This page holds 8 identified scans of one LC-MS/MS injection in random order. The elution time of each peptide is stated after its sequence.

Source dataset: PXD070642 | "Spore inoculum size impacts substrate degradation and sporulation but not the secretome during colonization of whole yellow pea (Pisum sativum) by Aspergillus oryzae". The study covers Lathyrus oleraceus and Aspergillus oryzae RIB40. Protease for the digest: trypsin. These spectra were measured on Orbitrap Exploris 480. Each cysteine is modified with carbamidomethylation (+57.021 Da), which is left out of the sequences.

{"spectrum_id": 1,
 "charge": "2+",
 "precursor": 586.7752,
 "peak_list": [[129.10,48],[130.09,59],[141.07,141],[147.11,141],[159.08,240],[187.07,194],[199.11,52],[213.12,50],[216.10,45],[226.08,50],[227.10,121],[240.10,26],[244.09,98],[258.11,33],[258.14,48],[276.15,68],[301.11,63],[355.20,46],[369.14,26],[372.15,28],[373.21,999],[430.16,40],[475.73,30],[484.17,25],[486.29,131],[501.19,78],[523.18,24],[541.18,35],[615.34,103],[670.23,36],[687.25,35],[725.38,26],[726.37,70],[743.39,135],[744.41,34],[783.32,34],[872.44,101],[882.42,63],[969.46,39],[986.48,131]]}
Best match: GENEQEIPEK (prob. 99%)
Peak annotations: 129.10 = y1-H2O | 130.09 = y1-NH3 | 147.11 = y1 | 159.08 = a2 | 187.07 = b2 | 199.11 = int(PE-CO) | 216.10 = int(EN-CO) | 226.08 = int(EN-H2O) | 227.10 = int(PE) | 240.10 = int(EQ-H2O) | 244.09 = int(EN) | 258.11 = int(EQ) | 258.14 = y2-H2O | 276.15 = y2 | 301.11 = b3 | 355.20 = y3-H2O | 372.15 = int(NEQ) | 373.21 = y3 | 430.16 = b4 | 486.29 = y4 | 501.19 = int(ENEQ) | 615.34 = y5 | 670.23 = b6-NH3 | 687.25 = b6 | 725.38 = y6-H2O | 726.37 = y6-NH3 | 743.39 = y6 | 783.32 = b7-NH3 | 872.44 = y7 | 969.46 = y8-NH3 | 986.48 = y8
Recorded at 20.1 min

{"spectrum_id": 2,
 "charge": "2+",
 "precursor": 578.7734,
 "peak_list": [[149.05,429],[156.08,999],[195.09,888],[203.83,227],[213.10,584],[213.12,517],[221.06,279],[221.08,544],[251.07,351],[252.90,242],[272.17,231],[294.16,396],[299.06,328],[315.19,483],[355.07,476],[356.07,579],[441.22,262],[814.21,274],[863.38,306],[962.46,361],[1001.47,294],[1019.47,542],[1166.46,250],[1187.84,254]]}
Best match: HGVFVTSSEGH (prob. 99%)
Peak annotations: 156.08 = y1 | 195.09 = b2 | 213.10 = y2 | 294.16 = b3 | 441.22 = b4 | 863.38 = y8 | 962.46 = y9 | 1001.47 = b10 | 1019.47 = y10
Recorded at 24.6 min

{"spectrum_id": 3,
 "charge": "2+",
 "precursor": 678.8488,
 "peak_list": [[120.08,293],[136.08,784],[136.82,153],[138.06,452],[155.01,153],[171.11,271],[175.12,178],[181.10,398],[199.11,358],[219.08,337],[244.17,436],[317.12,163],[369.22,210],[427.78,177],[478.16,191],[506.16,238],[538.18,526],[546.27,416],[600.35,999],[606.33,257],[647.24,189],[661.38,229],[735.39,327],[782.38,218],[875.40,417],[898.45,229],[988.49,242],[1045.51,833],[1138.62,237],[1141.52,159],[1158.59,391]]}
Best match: PTLGICDPLNTR (prob. 99%)
Peak annotations: 171.11 = a2 | 175.12 = y1 | 181.10 = b2-H2O | 199.11 = b2 | 369.22 = b4 | 600.35 = y5 | 875.40 = y7 | 988.49 = y8 | 1045.51 = y9 | 1158.59 = y10
Recorded at 56.5 min

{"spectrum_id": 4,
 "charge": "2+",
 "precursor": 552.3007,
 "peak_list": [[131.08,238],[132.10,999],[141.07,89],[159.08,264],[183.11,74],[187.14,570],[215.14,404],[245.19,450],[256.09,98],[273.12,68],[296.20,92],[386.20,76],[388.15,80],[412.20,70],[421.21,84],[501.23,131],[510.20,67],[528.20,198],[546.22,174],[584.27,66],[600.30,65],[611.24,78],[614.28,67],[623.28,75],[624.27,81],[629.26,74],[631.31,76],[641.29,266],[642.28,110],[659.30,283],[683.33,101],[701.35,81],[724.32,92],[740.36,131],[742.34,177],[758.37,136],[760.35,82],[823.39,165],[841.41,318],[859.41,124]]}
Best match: GTDGSQIVTIL (prob. 99%)
Peak annotations: 131.08 = a2 | 132.10 = y1 | 141.07 = b2-H2O | 159.08 = b2 | 187.14 = int(TI-CO) | 215.14 = int(TI) | 245.19 = y2 | 256.09 = b3-H2O | 273.12 = int(GSQ) | 386.20 = int(GSQI) | 388.15 = int(DGSQ) | 528.20 = b6-H2O | 546.22 = b6 | 631.31 = a7 | 641.29 = b7-H2O | 659.30 = b7 | 740.36 = b8-H2O | 758.37 = b8 | 841.41 = b9-H2O | 859.41 = b9
Recorded at 69.5 min

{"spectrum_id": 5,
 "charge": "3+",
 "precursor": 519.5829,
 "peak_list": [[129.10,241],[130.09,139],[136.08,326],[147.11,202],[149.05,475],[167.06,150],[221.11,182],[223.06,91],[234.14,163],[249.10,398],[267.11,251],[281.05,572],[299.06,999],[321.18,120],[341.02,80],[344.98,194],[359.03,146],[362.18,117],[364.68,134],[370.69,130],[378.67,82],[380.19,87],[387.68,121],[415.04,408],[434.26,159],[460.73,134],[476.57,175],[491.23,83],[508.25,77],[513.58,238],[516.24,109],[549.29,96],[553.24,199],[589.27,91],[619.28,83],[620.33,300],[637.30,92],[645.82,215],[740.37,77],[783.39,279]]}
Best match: EHLEQHYADLSSK (prob. 99%)
Peak annotations: 129.10 = y1-H2O | 130.09 = y1-NH3 | 136.08 = imm. Y | 147.11 = y1 | 234.14 = y2 | 249.10 = b2-H2O | 267.11 = b2 | 321.18 = y3 | 362.18 = b3-H2O | 378.67 = b6-H2O++ | 380.19 = b3 | 387.68 = b6++ | 434.26 = y4 | 460.73 = y8++ | 476.57 = y12+++ | 491.23 = b4-H2O | 508.25 = int(HLEQ) | 513.58 = p-H2O+++ | 516.24 = y9-NH3++ | 549.29 = y5 | 553.24 = b9-H2O++ | 589.27 = y10++ | 619.28 = b5-H2O | 620.33 = y6 | 637.30 = b5 | 645.82 = y11++ | 783.39 = y7
Recorded at 25.3 min

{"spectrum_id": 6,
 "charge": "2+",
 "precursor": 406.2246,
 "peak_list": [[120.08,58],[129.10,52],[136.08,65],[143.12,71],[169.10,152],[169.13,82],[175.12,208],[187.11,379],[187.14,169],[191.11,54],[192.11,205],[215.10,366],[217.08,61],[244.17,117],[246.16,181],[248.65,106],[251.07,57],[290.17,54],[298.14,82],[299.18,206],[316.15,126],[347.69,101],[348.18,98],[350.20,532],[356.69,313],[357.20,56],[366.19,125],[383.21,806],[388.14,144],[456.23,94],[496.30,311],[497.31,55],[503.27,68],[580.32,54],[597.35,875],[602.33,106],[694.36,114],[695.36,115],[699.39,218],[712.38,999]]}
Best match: VDTIHAR (prob. 99%)
Peak annotations: 175.12 = y1 | 187.11 = a2 | 215.10 = b2 | 217.08 = int(DT) | 246.16 = y2 | 248.65 = y4++ | 290.17 = y5-H2O++ | 298.14 = b3-H2O | 299.18 = y5++ | 316.15 = b3 | 347.69 = y6-H2O++ | 356.69 = y6++ | 366.19 = y3-NH3 | 383.21 = y3 | 496.30 = y4 | 580.32 = y5-NH3 | 597.35 = y5 | 694.36 = y6-H2O | 712.38 = y6
Recorded at 38.1 min

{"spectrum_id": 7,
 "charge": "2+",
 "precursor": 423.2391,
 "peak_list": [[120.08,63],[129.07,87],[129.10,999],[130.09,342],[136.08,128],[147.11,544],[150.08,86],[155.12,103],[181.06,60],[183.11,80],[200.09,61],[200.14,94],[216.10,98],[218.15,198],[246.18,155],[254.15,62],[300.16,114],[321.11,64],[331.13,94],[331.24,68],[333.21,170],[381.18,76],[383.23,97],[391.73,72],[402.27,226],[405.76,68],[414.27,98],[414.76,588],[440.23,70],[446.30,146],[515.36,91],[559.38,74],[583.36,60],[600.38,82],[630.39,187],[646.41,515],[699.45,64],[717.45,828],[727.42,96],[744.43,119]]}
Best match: TNDIALAK (prob. 99%)
Peak annotations: 129.10 = y1-H2O | 130.09 = y1-NH3 | 147.11 = y1 | 200.14 = y2-H2O | 216.10 = b2 | 218.15 = y2 | 300.16 = int(DIA) | 331.13 = b3 | 331.24 = y3 | 402.27 = y4 | 515.36 = y5 | 630.39 = y6 | 744.43 = y7
Recorded at 27.1 min

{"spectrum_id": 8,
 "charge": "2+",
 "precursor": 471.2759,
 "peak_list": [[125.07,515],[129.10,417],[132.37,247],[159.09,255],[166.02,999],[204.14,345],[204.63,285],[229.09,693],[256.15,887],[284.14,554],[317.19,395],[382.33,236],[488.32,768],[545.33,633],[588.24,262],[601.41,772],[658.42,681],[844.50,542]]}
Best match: PWILEVGK (prob. 99%)
Peak annotations: 129.10 = y1-H2O | 159.09 = imm. W | 204.14 = y2 | 256.15 = a2 | 284.14 = b2 | 545.33 = y5 | 658.42 = y6 | 844.50 = y7
Recorded at 63.2 min